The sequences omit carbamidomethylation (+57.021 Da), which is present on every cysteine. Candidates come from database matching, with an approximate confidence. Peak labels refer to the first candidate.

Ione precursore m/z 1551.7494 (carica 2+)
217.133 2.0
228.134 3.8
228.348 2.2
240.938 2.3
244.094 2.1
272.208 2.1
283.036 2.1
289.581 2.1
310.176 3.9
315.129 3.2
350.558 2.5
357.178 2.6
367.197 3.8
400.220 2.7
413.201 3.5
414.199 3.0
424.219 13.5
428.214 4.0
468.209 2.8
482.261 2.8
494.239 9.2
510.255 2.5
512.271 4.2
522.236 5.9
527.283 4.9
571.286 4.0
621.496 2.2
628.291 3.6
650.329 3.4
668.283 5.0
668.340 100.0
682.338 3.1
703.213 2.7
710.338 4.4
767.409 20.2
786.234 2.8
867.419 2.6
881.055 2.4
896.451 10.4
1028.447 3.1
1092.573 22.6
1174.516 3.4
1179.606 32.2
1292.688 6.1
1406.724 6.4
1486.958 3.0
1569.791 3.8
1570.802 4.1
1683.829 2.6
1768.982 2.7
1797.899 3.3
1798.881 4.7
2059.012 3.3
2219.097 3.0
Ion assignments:
* 310.176 = y_2
* 367.197 = y_3
* 424.219 = y_4
* 571.286 = y_5
* 668.340 = y_6
* 767.409 = y_7
* 896.451 = y_8
* 1092.573 = y_10
* 1179.606 = y_11
* 1292.688 = y_12
* 1406.724 = y_13
* 1569.791 = y_14
* 1683.829 = y_15
* 414.199 = b_4
* 527.283 = b_5
* 510.255 = b_5-NH3
* 710.338 = b_7-NH3
* 867.419 = b_9-H2O
* 1174.516 = b_11-H2O
* 228.134 = NL internal
* 244.094 = EN internal
* 315.129 = AEN internal
* 357.178 = ENL internal
* 413.201 = SPVE internal
* 428.214 = AENL internal
* 522.236 = TCFI internal
* 1570.802 = y_14 isotope
Potential peptides:
- VAENLEAGTCFINNYNISPVEVPFGGYK - confident, 99%
Modifications: only the fixed ones | Formula: C140H208N34O44S | Calculated mass: 3101.4804 Da | Precursor mass error: +1.2 ppm | Share of listed intensity explained: 77% | Residues the ladder does not order: V1-N4, E6-N13, P19-V20, Y27-K28

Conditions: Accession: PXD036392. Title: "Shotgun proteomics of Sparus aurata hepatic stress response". Sample from Sparus aurata. Recorded for this sample: material: liver; trial: hypoxia; time: 48 h. Proteins were proteolysed with trypsin. Mass spectrometer used: Q Exactive.